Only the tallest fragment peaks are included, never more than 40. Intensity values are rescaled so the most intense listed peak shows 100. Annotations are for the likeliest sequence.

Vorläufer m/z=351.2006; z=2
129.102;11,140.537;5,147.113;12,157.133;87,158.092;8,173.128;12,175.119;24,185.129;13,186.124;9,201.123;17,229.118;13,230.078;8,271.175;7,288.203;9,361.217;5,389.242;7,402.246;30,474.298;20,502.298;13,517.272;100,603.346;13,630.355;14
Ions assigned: {"y5": 517.272, "a2": 157.133, "y4": 402.246, "y1": 175.119, "b2": 185.129, "y2": 288.203, "int(DGG)": 230.078, "y1-NH3": 158.092, "y2-NH3": 271.175}
Possible peptides:
1. IADGGIR 95%
Mods: none; Elemental formula: C29H52N10O10; Monoisotopic mass: 700.3868 Da; Error: -0.2 ppm; Explained intensity: 65%; Backbone bonds with an ion: 4 of 6

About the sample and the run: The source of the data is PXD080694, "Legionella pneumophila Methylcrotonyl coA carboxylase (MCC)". Species in the dataset: Legionella pneumophila subsp. pneumophila and Legionella pneumophila subsp. pneumophila str. Philadelphia 1. The sample: strain: Philadelphia 1 (ATCC 33152); extract: StrepXT affinity purification, SDS-PAGE gel band. The digestion used trypsin. Mass spectrometer: Orbitrap Exploris 240.